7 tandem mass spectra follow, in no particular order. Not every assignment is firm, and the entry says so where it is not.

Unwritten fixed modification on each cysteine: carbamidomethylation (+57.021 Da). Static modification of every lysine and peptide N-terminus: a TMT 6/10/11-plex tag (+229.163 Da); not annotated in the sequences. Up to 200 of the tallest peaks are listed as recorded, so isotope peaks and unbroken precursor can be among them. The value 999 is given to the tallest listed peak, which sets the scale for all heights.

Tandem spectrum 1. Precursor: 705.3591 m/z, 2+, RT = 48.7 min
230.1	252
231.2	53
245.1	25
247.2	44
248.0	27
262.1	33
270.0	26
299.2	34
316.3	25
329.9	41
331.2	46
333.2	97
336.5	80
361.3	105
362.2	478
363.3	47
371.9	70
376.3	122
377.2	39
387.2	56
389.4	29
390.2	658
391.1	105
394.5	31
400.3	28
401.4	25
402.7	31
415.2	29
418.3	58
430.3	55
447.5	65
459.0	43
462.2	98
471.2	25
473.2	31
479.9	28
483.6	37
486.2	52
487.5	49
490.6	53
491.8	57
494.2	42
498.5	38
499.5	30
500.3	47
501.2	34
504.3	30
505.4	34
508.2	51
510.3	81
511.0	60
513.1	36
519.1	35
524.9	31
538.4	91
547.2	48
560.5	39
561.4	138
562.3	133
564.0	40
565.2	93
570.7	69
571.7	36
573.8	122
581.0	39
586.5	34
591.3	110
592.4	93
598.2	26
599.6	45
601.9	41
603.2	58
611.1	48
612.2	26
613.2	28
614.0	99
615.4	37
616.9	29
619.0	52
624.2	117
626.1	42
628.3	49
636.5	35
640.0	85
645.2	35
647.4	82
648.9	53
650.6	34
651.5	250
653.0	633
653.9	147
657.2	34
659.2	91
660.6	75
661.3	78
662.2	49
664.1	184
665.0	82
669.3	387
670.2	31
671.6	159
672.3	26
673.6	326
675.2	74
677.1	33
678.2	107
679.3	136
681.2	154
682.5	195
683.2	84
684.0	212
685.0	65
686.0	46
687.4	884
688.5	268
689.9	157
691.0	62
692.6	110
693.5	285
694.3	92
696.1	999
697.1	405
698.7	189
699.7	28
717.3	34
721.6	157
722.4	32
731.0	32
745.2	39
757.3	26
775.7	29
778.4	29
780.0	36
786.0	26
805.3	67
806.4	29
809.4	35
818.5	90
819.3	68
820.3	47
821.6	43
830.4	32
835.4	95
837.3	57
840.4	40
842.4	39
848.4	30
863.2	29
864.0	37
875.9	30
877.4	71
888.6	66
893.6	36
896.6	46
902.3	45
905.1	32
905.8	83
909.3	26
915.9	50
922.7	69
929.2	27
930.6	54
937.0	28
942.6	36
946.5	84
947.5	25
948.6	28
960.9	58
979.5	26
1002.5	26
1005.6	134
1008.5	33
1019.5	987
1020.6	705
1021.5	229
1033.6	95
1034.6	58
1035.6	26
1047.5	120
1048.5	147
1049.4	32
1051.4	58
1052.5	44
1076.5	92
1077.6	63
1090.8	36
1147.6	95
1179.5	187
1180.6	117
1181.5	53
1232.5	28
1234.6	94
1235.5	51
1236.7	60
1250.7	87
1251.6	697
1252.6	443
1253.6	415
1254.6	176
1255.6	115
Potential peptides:
1. CPSNCGQK picked at isotope +1 (secure)
PTMs: only the fixed ones
Species: Homo sapiens
Peak labels: p-H2O^2 696.1, y7 1019.5, y7 iso1 1020.6, b1 390.2, a1 362.2, y4 721.6, y3 561.4, y1 376.3, y4^2 361.3, b1 iso1 391.1, b7 1033.6, y5 835.4, y5-NH3 818.5, y7^2 510.3, b7 iso1 1034.6, y1 iso1 377.2, y4 iso1 722.4, b5 848.4, y2 504.3

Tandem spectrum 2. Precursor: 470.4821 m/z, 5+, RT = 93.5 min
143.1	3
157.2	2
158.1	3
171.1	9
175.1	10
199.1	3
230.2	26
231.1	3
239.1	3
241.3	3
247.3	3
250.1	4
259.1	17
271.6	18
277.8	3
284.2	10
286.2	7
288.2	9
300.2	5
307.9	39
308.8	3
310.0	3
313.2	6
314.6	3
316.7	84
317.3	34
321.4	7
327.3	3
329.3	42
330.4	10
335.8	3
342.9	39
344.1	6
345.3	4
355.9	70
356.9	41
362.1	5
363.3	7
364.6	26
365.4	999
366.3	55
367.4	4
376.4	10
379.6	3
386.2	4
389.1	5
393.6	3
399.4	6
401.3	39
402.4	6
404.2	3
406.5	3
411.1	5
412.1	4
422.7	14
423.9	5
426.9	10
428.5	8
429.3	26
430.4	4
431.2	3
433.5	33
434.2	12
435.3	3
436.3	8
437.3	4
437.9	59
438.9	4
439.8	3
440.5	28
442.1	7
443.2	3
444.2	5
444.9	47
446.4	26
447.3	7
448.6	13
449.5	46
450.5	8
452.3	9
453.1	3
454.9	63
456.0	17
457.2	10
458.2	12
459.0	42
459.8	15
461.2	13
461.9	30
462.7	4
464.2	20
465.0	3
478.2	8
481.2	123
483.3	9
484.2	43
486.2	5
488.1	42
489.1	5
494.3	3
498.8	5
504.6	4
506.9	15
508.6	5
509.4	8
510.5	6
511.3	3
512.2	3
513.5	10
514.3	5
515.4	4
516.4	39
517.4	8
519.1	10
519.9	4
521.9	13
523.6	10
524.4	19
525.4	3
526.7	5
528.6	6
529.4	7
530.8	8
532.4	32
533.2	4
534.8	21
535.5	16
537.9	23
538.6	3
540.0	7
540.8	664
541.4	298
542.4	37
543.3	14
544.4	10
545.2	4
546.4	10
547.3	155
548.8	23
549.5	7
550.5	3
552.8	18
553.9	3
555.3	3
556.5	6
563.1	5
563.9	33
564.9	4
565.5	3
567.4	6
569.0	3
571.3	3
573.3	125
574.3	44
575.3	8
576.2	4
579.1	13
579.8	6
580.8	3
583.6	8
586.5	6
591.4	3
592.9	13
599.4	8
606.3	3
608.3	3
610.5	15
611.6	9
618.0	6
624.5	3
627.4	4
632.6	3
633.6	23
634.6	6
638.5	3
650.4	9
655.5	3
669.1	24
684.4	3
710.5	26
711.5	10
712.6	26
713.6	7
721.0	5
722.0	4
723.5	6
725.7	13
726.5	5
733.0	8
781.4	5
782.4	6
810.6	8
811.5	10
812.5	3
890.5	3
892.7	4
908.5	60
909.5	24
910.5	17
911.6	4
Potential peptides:
1. LRDN(deam)GLLAKPTHGDIIR (probable)
PTMs: deamidation on N4
Error: -0.0 ppm
Species: Homo sapiens
Peak labels: b4^2 365.4, y13^3 540.8, b11^3 547.3, y5 573.3, b9^3 481.2, y8^2 454.9, y8 908.5, y5 iso1 574.3, y3 401.3, y4 516.4, y6 710.5, y8 iso1 909.5, y9^2 633.6, y6 iso1 711.5, y4 iso1 517.4, y3 iso1 402.4

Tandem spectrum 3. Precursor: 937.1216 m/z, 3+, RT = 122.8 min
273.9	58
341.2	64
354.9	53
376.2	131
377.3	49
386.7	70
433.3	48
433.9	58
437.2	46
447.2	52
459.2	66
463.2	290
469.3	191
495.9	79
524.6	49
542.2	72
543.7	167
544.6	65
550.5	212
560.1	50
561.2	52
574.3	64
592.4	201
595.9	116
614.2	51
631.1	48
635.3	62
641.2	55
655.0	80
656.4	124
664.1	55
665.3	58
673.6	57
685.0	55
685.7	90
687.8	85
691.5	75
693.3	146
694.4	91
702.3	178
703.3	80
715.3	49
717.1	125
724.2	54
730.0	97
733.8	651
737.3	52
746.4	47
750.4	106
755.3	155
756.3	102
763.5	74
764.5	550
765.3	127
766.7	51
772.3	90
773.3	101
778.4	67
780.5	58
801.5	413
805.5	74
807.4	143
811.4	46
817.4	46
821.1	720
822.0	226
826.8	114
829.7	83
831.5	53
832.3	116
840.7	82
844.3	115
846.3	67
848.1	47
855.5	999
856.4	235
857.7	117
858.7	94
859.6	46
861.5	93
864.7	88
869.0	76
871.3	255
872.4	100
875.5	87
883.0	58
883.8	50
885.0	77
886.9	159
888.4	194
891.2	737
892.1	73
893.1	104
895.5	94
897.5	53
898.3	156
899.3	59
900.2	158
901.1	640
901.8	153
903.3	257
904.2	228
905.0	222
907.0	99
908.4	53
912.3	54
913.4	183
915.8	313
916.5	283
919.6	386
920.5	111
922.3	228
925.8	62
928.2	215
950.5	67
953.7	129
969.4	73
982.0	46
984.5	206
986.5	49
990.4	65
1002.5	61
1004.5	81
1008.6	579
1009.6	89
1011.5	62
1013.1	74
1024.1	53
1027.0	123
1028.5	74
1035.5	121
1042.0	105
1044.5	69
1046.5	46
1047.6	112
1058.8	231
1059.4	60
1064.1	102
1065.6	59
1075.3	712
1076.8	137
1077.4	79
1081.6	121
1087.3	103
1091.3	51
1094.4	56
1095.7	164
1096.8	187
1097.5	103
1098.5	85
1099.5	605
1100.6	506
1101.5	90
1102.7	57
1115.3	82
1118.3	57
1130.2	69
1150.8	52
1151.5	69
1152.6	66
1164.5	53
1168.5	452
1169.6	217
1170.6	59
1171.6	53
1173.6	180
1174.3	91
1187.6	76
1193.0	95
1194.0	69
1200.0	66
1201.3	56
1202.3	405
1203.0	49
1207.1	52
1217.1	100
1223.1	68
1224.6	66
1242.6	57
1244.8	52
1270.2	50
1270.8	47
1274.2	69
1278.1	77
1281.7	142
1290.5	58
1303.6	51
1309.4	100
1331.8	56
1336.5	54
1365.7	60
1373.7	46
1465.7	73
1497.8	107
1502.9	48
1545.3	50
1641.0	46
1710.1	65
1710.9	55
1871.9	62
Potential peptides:
1. EM(ox)EHVLDPDSELCAPFTESK picked at isotope +1 (secure)
PTMs: oxidation on M2
Species: Homo sapiens
Peak labels: y13^2 855.5, b12^2 821.1, b13^2 901.1, b7 1099.5, y7 1008.6, b11^2 764.5, b7 iso1 1100.6, y8 1168.5, y2 463.2, b5 871.3, b16^2 1058.8, y8 iso1 1169.6, b7^2 550.5, b6 984.5, y3 592.4, y6^2 469.3, y14^2 913.4, b18^2 1173.6, b11-H2O^2 or b4-NH3 755.3, y4 693.3, y9 1281.7, y1 376.2, b9^2 656.4, y11 1497.8, y17^2 1087.3, b5 iso1 872.4, b19^2 1217.1, b4 772.3, y7 iso1 1009.6, y15^2 969.4, y3-H2O 574.3, b3 635.3, b14 1871.9

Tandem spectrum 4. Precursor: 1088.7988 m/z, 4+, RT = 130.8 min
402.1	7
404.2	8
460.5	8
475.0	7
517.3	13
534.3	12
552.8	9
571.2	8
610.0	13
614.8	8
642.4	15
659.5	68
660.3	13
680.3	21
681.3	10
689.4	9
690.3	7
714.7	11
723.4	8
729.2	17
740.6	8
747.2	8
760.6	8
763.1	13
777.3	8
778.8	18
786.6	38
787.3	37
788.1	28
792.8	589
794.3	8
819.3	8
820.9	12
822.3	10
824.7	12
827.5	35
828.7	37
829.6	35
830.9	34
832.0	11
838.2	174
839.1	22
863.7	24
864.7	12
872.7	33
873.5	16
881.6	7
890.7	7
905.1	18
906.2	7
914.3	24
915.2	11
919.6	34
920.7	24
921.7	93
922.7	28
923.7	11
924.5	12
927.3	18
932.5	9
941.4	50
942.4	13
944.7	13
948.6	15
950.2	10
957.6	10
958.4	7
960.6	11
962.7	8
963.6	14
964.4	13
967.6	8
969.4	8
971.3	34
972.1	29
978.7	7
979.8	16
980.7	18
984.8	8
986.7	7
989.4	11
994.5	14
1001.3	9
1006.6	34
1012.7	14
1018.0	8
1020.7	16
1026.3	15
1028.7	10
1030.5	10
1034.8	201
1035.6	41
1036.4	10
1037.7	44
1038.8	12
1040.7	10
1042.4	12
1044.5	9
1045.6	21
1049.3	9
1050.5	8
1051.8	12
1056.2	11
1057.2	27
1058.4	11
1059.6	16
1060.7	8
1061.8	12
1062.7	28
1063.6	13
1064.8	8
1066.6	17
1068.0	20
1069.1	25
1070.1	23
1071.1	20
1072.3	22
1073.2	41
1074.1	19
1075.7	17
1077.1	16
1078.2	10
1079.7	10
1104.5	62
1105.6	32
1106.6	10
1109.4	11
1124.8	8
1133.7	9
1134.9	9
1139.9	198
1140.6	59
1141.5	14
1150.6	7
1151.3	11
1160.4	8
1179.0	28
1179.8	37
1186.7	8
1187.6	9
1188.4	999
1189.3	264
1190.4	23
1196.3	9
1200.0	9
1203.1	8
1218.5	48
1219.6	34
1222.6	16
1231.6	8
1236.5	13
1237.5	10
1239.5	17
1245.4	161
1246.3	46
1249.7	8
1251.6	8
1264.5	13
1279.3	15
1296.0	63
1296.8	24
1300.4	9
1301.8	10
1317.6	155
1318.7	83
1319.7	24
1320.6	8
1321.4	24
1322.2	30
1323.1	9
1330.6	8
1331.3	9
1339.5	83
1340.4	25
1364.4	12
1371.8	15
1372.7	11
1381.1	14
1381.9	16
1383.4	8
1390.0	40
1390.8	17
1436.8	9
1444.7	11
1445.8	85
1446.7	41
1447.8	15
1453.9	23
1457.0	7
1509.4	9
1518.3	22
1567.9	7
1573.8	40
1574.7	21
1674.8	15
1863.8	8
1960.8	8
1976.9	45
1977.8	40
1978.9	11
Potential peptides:
1. GDDYFNYNVQQTSTN(deam)PPLPEPGYFTKPPIAAHASR (favoured)
2. GDDYFNYNVQQTSTNPPLPEPGYFTKPPIAAHASR picked at isotope +1 (outside chance)
Peak labels (top candidate): y20^2 1188.4, y20^3 792.8, y17^2 1034.8, y19^2 1139.9, b12^2 838.2, y21^2 1245.4, b9 1317.6, y15^2 921.7, b9 iso1 1318.7, y23^2 1339.5, b7 1104.5, b6 941.4, b8 1218.5, b11 1573.8, b5 827.5, y9 919.6, b8 iso1 1219.6, b7 iso1 1105.6, y9 iso1 920.7, y26^2 1518.3, b4 680.3, b11 iso1 1574.7, b6 iso1 942.4, b4 iso1 681.3

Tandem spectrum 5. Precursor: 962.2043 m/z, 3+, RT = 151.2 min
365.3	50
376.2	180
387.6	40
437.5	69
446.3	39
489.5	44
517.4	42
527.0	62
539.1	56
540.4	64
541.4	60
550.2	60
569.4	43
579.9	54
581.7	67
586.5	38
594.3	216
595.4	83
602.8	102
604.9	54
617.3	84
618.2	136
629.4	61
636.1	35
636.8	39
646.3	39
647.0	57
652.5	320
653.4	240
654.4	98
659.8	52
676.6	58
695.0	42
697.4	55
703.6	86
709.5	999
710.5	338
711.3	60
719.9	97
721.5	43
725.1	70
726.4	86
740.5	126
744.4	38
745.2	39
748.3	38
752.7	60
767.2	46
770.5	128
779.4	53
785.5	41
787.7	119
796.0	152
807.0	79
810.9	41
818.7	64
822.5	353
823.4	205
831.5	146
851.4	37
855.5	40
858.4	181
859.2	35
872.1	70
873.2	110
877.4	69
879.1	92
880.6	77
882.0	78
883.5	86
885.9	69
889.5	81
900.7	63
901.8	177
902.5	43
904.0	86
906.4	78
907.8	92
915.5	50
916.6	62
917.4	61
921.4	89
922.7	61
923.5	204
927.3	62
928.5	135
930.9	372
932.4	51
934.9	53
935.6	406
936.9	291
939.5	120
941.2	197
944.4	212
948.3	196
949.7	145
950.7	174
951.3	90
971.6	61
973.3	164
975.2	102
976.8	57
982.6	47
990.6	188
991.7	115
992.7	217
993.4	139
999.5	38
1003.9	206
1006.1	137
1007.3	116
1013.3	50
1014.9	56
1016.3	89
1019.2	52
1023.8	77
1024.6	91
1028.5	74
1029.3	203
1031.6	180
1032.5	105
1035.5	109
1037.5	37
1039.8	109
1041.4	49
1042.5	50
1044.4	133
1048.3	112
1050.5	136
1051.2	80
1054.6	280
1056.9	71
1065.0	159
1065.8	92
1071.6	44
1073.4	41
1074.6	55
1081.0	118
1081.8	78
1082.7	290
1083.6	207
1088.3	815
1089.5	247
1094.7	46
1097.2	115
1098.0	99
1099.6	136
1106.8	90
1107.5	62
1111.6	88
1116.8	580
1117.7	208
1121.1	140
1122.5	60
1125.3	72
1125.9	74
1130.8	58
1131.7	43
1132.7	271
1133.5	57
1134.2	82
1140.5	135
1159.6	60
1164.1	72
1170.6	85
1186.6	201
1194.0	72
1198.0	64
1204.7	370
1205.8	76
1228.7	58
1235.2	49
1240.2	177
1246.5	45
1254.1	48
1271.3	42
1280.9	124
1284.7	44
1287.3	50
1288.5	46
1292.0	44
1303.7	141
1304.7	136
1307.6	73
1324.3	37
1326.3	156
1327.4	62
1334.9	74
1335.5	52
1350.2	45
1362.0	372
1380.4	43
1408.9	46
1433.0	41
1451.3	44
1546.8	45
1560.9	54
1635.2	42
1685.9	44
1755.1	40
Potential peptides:
1. FSSAVGLVTIVECCPVLLGPPLLGR picked at isotope +1 (probable)
2. FSSAVGLVTIVECCPVLLGPPLLGR(cit) (outside chance)
PTMs: only the fixed ones
Species: Homo sapiens
Peak labels (top candidate): y7 709.5, b18^2 1088.3, b19^2 1116.8, y9 935.6, b10 1204.7, y8 822.5, y7 iso1 710.5, y6 652.5, y8 iso1 823.4, b8 990.6, b17^2 1031.6, b8 iso1 991.7, b16^2 975.2, y13^2 726.4, b10 iso1 1205.8, b5 721.5

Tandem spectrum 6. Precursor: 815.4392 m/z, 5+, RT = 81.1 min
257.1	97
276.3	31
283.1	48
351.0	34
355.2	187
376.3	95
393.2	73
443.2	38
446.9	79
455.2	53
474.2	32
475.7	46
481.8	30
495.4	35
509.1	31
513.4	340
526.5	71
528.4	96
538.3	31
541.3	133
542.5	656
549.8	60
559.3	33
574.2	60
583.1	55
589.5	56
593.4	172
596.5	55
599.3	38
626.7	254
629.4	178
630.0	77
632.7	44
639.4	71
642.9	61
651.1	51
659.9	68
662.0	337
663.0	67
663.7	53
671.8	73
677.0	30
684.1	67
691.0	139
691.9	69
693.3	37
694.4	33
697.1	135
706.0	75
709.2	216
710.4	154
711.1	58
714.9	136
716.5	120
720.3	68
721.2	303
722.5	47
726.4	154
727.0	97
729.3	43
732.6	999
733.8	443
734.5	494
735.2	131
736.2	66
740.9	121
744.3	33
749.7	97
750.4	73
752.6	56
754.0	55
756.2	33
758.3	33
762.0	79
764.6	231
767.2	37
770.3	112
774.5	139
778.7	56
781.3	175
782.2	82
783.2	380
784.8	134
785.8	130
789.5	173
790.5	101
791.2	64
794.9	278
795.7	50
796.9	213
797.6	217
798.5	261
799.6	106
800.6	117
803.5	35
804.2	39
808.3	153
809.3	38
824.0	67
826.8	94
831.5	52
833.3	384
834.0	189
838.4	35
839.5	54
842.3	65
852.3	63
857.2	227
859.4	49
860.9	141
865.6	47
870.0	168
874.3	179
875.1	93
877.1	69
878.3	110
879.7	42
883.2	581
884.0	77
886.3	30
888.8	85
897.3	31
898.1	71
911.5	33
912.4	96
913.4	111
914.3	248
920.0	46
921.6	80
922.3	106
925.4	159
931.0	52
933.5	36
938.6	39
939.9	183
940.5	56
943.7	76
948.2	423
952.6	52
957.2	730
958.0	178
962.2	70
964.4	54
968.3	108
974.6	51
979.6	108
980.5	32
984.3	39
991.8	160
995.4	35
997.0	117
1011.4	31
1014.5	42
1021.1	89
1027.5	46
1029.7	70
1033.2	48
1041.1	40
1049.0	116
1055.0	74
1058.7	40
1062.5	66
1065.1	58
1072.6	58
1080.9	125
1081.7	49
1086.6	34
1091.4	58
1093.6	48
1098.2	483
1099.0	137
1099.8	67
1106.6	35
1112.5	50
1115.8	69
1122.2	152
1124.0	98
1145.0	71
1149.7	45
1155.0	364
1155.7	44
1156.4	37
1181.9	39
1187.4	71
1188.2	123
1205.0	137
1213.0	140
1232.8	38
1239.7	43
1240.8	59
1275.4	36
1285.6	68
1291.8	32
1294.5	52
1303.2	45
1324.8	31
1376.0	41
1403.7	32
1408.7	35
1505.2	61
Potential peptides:
1. SNPTPKPTVSPSSSSPNALVAQGSHSSTNSPVHK picked at isotope +1 (probable)
PTMs: only the fixed ones
Species: Homo sapiens
Peak labels: b15^2 957.2, b6^2 542.5, y15^2 883.2, b10^2 734.5, b18^2 1098.2, y14^2 833.3, b11^2 783.2, b19^2 1155.0, y2 513.4, y10^2 662.0, y4 or b5-NH3 709.2, y4^2 355.2, b4 629.4, y9^2 593.4, b13^2 870.0, b5 726.4, b9^2 691.0, y19^2 1080.9, b14^2 913.4, y20^2 1124.0, y2^2 257.1, b3 528.4, y1 376.3, y7 1011.4

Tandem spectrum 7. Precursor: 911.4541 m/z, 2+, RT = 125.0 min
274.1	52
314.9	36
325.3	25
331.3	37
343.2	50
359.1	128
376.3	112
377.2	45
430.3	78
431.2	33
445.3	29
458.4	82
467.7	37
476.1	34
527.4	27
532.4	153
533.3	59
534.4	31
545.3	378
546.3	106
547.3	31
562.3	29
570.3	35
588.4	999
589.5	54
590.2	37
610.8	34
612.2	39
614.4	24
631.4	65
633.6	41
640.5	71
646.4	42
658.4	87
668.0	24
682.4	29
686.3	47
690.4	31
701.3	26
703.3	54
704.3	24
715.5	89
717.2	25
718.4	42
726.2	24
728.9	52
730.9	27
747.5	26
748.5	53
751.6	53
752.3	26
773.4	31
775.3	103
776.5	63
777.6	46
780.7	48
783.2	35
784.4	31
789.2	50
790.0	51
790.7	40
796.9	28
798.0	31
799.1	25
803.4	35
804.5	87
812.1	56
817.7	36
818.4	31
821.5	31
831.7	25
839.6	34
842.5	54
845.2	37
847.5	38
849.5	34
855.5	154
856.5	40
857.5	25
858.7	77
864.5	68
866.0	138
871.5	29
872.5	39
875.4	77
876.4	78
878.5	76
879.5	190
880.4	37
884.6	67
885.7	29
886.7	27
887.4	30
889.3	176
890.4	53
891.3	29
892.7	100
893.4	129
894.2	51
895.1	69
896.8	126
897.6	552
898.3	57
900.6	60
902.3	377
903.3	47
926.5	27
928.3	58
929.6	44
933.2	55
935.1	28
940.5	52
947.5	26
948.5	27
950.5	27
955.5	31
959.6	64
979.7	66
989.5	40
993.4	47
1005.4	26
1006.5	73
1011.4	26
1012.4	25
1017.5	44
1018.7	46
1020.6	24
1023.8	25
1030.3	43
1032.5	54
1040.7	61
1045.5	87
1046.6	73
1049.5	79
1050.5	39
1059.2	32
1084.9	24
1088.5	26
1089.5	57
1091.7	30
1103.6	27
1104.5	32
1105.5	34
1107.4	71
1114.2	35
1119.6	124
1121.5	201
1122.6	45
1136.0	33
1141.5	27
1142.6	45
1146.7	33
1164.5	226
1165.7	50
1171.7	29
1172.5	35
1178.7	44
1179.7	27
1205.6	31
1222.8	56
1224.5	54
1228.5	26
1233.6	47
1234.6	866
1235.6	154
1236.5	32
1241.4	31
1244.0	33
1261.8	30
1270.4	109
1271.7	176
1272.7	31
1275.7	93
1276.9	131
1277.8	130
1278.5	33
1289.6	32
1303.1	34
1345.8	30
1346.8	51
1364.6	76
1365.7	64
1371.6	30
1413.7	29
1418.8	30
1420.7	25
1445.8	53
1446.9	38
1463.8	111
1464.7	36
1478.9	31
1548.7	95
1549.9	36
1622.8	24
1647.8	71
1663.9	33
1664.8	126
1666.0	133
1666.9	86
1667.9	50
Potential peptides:
1. EVSLGCMLN(deam)GQEVR (secure)
PTMs: deamidation on N9
Error: -1.5 ppm
Species: Homo sapiens
Peak labels: y5 588.4, b9 1234.6, b3 545.3, p-H2O^2 902.3, y10 1164.5, b9 iso1 1235.6, b1 359.1, b8 1119.6, y13 1463.8, b3 iso1 546.3, b12 1548.7, b5 715.5, b4 658.4, b2 458.4, a2 430.3, b6 875.4, b7 1006.5, b4-H2O 640.5, b13 1647.8, y9-H2O 1089.5, y5 iso1 589.5, y6 703.3, y6-NH3 686.3, a6 847.5, a1 331.3, y13 iso1 1464.7, b12 iso1 1549.9, y5-H2O 570.3, b3-H2O 527.4, y8 947.5, y6 iso1 704.3

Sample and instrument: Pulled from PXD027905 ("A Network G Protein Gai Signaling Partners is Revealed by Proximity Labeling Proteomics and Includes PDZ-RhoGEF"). The analysed material came from Homo sapiens. Proteins were cut into peptides with trypsin. The mass spectrometer used was Orbitrap Fusion, with CID as the fragmentation method. Fragments were measured at unit resolution, so match them within 0.5 m/z.